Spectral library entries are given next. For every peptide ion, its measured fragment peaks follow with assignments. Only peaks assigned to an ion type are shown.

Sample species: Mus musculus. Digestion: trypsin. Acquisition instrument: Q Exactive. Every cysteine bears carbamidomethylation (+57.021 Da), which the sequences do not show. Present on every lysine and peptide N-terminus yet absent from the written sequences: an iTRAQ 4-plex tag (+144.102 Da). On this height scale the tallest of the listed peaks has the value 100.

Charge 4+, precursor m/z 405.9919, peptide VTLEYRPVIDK
- (102.055, 3) = imm E
- (136.076, 8) = imm Y
- (145.108, 13) = cleaved tag
- (169.134, 2) = internal PV-CO
- (197.129, 1) = internal PV
- (216.183, 3) = a1+
- (244.177, 4) = b1+
- (291.215, 100) = y1+
- (320.172, 2) = internal YR
- (327.214, 2) = b2-H2O+
- (345.226, 5) = b2+
- (388.231, 3) = y2-H2O+
- (430.315, 1) = a3+
- (431.204, 1) = internal EYR-H2O
- (449.214, 1) = internal EYR
- (453.762, 7) = b6++
- (458.310, 4) = b3+
- (517.810, 2) = y7++
- (519.327, 2) = y3+
- (551.823, 3) = b8++
- (587.354, 4) = b4+
- (715.452, 2) = y5+
Assignment confidence: 90%

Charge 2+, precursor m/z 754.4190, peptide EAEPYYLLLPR
- (136.076, 46) = imm Y
- (145.109, 53) = cleaved tag
- (158.093, 9) = y1-NH3+
- (175.119, 58) = y1+
- (233.128, 10) = internal PY-CO
- (246.157, 26) = a1+
- (255.145, 24) = y2-NH3+
- (261.123, 17) = internal PY
- (272.171, 29) = y2+
- (274.152, 32) = b1+
- (345.189, 27) = b2+
- (385.255, 8) = y3+
- (424.186, 24) = internal PYY
- (446.237, 24) = a3+
- (474.232, 45) = b3+
- (498.338, 7) = y4+
- (537.271, 23) = internal PYYL
- (611.424, 7) = y5+
- (734.346, 14) = b5+
- (774.487, 9) = y6+
- (869.414, 8) = a6+
- (897.412, 15) = b6+
- (937.547, 9) = y7+
- (1010.496, 7) = b7+
- (1017.584, 11) = y8-NH3+
- (1034.603, 100) = y8+
- (1163.648, 11) = y9+
- (1234.679, 26) = y10+
Assignment confidence: 99%

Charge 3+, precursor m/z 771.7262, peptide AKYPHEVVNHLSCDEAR
- (110.071, 47) = imm H
- (145.109, 20) = cleaved tag
- (158.092, 10) = y1-NH3+
- (175.119, 30) = y1+
- (207.124, 9) = internal PH-CO
- (223.155, 12) = internal HL-CO
- (224.114, 5) = internal NH-CO
- (229.130, 6) = y2-NH3+
- (235.119, 21) = internal PH
- (246.156, 41) = y2+
- (249.098, 6) = internal HE-H2O
- (251.150, 9) = internal HL
- (252.109, 13) = internal NH
- (267.108, 5) = internal HE
- (326.206, 25) = b3++
- (351.177, 6) = internal VNH
- (363.097, 6) = internal SCD
- (364.161, 9) = internal PHE
- (365.192, 6) = internal NHL
- (366.177, 5) = internal HEV
- (375.198, 33) = y3+
- (443.262, 70) = b5++
- (460.346, 8) = a2+
- (464.262, 7) = internal VNHL
- (488.342, 25) = b2+
- (507.784, 100) = b6++
- (557.319, 37) = b7++
- (606.855, 7) = b8++
- (623.412, 28) = a3+
- (650.258, 12) = y5+
- (651.406, 38) = b3+
- (663.875, 9) = b9++
- (737.288, 52) = y6+
- (850.373, 42) = y7+
- (857.523, 5) = a5+
- (885.517, 12) = b5+
- (986.568, 6) = a6+
- (987.434, 22) = y8+
- (1014.558, 14) = b6+
- (1084.448, 7) = y9-NH3+
- (1101.474, 19) = y9+
- (1113.630, 6) = b7+
- (1200.541, 14) = y10+
- (1299.614, 6) = y11+
Assignment confidence: 99%

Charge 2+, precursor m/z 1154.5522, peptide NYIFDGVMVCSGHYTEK
- (110.071, 9) = imm H
- (136.075, 3) = imm Y
- (145.109, 19) = cleaved tag
- (231.157, 10) = a1+
- (259.152, 76) = b1+
- (273.134, 3) = internal HY-CO
- (282.120, 4) = internal SGH
- (291.215, 31) = y1+
- (301.129, 6) = internal HY
- (320.124, 3) = internal FDG
- (394.220, 28) = a2+
- (402.247, 10) = y2-H2O+
- (419.192, 4) = internal FDGV
- (420.258, 13) = y2+
- (422.216, 100) = b2+
- (442.150, 6) = internal CSGH
- (445.184, 3) = internal SGHY
- (503.295, 4) = y3-H2O+
- (507.304, 26) = a3+
- (521.305, 42) = y3+
- (531.220, 3) = internal HYTE
- (535.300, 51) = b3+
- (654.370, 3) = a4+
- (666.358, 4) = y4-H2O+
- (682.370, 13) = b4+
- (684.369, 37) = y4+
- (797.394, 20) = b5+
- (821.428, 14) = y5+
- (854.415, 22) = b6+
- (878.447, 12) = y6+
- (925.487, 6) = a7+
- (953.488, 9) = b7+
- (965.483, 12) = y7+
- (1084.537, 5) = b8+
- (1125.510, 16) = y8+
- (1224.575, 8) = y9+
- (1355.625, 6) = y10+
- (1511.707, 4) = y12+
Assignment confidence: 99%

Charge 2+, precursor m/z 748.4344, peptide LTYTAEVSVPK
- (136.076, 10) = imm Y
- (145.108, 24) = cleaved tag
- (201.087, 2) = internal AE
- (230.198, 5) = a1+
- (258.193, 9) = b1+
- (265.118, 2) = internal TY
- (274.187, 5) = y1-NH3+
- (291.215, 29) = y1+
- (302.134, 3) = internal TAE
- (341.230, 4) = b2-H2O+
- (359.241, 8) = b2+
- (370.257, 4) = y2-H2O+
- (388.267, 100) = y2+
- (487.335, 5) = y3+
- (494.309, 6) = a3+
- (504.294, 2) = b3-H2O+
- (522.304, 8) = b3+
- (574.368, 4) = y4+
- (605.342, 15) = b4-H2O+
- (623.352, 6) = b4+
- (676.380, 8) = b5-H2O+
- (694.391, 6) = b5+
- (795.442, 2) = a6+
- (823.433, 16) = b6+
- (922.500, 4) = b7+
- (991.524, 6) = b8-H2O+
Assignment confidence: 99%